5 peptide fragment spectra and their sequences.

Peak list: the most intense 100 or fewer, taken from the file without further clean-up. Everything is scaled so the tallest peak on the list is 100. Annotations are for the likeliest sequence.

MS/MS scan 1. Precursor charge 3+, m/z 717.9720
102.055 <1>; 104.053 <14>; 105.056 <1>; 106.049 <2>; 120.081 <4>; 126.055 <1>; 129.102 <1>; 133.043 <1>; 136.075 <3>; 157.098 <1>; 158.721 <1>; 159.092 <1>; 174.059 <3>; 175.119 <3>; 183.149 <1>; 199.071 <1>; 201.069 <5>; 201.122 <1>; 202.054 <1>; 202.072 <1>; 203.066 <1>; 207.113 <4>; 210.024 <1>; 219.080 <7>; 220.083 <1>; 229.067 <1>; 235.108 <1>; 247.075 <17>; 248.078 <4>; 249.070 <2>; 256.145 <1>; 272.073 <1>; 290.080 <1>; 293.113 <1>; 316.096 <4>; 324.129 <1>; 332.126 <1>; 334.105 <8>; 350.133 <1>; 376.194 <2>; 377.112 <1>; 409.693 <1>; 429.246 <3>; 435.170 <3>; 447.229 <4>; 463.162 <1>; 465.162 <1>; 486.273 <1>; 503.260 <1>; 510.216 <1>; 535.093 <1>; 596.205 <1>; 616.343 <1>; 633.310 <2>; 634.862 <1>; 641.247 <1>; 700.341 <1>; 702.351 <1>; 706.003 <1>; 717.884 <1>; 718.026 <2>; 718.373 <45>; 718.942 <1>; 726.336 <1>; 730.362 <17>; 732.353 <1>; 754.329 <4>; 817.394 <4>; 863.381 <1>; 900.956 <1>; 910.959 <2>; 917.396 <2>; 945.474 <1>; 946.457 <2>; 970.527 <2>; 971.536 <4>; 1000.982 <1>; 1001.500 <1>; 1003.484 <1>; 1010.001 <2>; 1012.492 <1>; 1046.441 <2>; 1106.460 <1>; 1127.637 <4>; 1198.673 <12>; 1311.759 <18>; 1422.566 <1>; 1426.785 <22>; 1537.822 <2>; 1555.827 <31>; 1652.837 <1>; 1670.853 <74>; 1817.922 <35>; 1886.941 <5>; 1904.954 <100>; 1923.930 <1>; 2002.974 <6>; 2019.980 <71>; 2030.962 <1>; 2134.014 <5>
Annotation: 102.055 (immonium E), 104.053 (immonium M), 105.056 (immonium M 13C), 133.043 (immonium C(cam)), 136.075 (immonium Y), 159.092 (immonium W), 175.119 (y1), 324.129 (b3), 376.194 (y4), 447.229 (y5), 633.310 (y6), 641.247 (b5), 726.336 (a6), 730.362 (y7), 754.329 (b6), 817.394 (y8), 917.396 (b7), 1046.441 (b8), 1106.460 (y10)
Rank 1: ADHWMLYEC(+57.02)ESPWAGGSR
Probability correct: 90%
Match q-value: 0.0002
Organism: Homo sapiens

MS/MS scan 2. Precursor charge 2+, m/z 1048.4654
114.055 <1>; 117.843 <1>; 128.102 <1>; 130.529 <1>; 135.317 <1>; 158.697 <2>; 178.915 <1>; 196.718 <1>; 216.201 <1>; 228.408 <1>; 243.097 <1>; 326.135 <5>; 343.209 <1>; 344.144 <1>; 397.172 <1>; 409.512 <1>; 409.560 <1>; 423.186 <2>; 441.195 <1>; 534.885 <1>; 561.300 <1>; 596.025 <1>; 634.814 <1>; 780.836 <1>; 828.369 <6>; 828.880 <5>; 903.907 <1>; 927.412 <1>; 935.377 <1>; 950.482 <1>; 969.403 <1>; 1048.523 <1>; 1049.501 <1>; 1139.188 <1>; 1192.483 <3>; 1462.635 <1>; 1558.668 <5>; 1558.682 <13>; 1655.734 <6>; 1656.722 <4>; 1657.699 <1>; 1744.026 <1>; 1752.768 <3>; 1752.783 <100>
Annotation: 114.055 (b1), 243.097 (b2), 326.135 (b3-H2O), 343.209 (y3), 344.144 (b3), 423.186 (b4-H2O), 441.195 (b4), 561.300 (int. PPPPTA), 828.369 (y16(2+)), 927.412 (y18(2+)), 935.377 (y8), 1192.483 (y11), 1558.682 (y15), 1655.734 (y16), 1752.783 (y17)
Rank 1: (+42.01)-AETPPPPTAGAESC(+57.02)SEEPAR
Probability correct: 90%
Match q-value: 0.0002
Organism: Homo sapiens

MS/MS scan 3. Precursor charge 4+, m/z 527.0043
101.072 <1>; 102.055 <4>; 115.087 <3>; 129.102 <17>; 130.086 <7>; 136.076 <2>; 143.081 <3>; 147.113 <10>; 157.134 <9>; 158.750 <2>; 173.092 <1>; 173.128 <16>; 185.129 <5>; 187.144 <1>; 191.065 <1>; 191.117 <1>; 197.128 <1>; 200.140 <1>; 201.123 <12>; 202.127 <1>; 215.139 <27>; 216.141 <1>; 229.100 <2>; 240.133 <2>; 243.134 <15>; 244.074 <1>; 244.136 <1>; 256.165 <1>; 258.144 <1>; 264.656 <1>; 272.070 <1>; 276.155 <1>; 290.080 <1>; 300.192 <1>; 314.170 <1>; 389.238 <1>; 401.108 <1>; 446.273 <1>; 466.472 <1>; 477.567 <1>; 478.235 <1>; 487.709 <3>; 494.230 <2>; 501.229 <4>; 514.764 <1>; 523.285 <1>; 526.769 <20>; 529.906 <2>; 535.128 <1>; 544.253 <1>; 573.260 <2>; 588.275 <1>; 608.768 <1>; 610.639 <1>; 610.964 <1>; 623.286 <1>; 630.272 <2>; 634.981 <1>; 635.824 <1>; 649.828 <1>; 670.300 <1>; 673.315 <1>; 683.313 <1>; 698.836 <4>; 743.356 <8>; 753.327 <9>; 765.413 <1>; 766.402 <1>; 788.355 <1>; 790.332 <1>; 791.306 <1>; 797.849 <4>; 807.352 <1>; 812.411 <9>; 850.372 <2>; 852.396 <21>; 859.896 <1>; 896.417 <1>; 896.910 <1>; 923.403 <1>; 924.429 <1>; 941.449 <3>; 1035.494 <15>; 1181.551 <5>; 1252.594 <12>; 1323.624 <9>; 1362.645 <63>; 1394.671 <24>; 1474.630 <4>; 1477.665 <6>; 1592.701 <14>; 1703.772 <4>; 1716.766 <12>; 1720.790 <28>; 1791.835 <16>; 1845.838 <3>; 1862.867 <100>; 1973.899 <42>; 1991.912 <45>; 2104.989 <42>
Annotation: 102.055 (immonium E), 115.087 (int. AA-CO), 129.102 (y1-H2O), 130.086 (y1-NH3), 136.076 (immonium Y), 143.081 (int. AA), 147.113 (y1), 200.140 (int. AK), 215.139 (a2), 216.141 (a2 13C), 243.134 (b2), 244.136 (b2 13C), 258.144 (y2-H2O), 272.070 (int. C(+57.02)E-H2O), 276.155 (y2), 290.080 (int. C(+57.02)E), 314.170 (b3), 389.238 (y3), 466.472 (y15(4+)), 649.828 (b11(2+)), 673.315 (y10-NH3(2+)), 743.356 (b7), 790.332 (y6-NH3), 807.352 (y6), 850.372 (b14-NH3(2+)), 896.417 (y14(2+)), 1362.645 (y10), 1477.665 (y11), 1592.701 (y12), 1703.772 (y13-NH3), 1716.766 (b14), 1720.790 (y13), 1791.835 (y14), 1845.838 (y15-NH3), 1862.867 (y15), 1973.899 (y16-H2O), 1991.912 (y16), 2104.989 (p)
Rank 1: LEAAKDDYRVHC(+57.02)EELEK
Probability correct: 99%
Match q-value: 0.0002
Organism: Homo sapiens

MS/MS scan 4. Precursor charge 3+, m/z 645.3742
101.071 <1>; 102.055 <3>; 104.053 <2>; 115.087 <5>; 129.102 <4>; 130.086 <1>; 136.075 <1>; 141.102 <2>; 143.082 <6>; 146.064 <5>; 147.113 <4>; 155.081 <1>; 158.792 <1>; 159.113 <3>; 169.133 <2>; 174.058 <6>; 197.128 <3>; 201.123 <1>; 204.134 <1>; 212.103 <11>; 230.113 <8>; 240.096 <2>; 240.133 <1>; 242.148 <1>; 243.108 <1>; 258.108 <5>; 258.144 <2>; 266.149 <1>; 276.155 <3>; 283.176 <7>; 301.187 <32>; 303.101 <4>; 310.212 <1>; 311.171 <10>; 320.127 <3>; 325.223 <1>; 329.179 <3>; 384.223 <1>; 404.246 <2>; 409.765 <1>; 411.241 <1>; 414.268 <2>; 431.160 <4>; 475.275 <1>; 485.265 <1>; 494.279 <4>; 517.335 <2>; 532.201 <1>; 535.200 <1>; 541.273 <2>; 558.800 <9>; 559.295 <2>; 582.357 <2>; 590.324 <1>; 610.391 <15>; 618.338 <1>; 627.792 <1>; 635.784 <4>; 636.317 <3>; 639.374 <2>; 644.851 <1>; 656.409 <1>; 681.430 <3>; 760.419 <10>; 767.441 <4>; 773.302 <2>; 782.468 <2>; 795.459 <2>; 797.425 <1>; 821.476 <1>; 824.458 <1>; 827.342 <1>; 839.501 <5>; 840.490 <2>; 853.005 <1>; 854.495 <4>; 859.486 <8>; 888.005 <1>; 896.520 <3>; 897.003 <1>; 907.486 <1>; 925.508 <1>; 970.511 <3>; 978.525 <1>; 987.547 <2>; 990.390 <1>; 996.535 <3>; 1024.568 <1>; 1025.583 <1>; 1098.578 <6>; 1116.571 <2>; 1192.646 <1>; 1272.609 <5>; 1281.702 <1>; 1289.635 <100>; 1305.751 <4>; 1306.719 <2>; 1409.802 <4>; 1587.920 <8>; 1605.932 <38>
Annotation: 101.071 (immonium Q), 115.087 (a2), 129.102 (y1-H2O), 130.086 (y1-NH3), 143.082 (b2), 147.113 (y1), 204.134 (y2), 212.103 (b3-H2O), 230.113 (b3), 240.133 (int. ASV-H2O), 243.108 (int. GQG), 258.144 (int. ASV), 283.176 (y3-H2O), 301.187 (y3), 310.212 (int. PVL), 311.171 (b4-H2O), 325.223 (int. PVK), 329.179 (b4), 414.268 (y4), 475.275 (b11-H2O(2+)), 582.357 (int. PVKGSL), 610.391 (y6), 618.338 (b14-H2O(2+)), 639.374 (p-H2O(3+)), 681.430 (y7), 839.501 (y9), 853.005 (y18(2+)), 888.005 (y19-NH3(2+)), 896.520 (y19(2+)), 1306.719 (b15-H2O), 1409.802 (y15), 1587.920 (y17-H2O), 1605.932 (y17)
Rank 1: AASVPVKGSLGQGTAPVLPGK
Probability correct: 99%
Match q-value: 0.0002
Organism: Homo sapiens

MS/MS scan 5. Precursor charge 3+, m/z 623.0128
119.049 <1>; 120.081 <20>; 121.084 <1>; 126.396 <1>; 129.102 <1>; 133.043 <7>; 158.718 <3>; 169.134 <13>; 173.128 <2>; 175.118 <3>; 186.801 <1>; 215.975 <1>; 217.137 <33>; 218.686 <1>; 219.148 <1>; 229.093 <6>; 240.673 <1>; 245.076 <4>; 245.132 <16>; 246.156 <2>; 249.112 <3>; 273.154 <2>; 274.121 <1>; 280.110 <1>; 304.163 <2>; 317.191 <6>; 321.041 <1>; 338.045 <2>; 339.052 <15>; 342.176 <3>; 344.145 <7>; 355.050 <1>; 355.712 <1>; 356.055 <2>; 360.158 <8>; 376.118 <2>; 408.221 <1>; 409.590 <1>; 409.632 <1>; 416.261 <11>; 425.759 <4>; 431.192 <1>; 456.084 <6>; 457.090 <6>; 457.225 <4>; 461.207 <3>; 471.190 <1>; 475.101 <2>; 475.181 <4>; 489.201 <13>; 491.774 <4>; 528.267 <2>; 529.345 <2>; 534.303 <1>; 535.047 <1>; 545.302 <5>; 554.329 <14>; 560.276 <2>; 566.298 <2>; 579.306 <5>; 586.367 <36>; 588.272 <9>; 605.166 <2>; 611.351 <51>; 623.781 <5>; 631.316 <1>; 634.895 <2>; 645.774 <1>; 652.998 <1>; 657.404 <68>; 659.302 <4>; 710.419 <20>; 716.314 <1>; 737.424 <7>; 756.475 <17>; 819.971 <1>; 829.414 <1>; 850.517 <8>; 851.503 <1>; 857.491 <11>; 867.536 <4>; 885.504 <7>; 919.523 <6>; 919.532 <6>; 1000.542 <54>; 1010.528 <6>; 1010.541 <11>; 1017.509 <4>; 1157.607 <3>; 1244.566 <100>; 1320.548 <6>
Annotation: 120.081 (immonium F), 121.084 (immonium F 13C), 129.102 (y1-H2O), 133.043 (immonium C(cam)), 229.093 (b2), 304.163 (b6-NH3(2+)), 342.176 (b3), 355.712 (y8(2+)), 408.221 (int. PPGVG), 425.759 (b8(2+)), 554.329 (y6), 579.306 (b10(2+)), 611.351 (y7), 710.419 (y8), 737.424 (b7), 819.971 (y16(2+)), 850.517 (b8), 857.491 (y9), 1010.541 (b9), 1017.509 (y10), 1157.607 (b10)
Rank 1: NNLKGPILC(+57.02)FVGPPGVGK
Probability correct: 90%
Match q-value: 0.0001
Organism: Homo sapiens

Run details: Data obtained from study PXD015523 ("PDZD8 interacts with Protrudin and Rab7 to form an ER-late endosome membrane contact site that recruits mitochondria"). Biological source: Homo sapiens. Enzyme: trypsin. Acquired on Q Exactive Plus. Note that fragments of known charge are reported as if singly charged.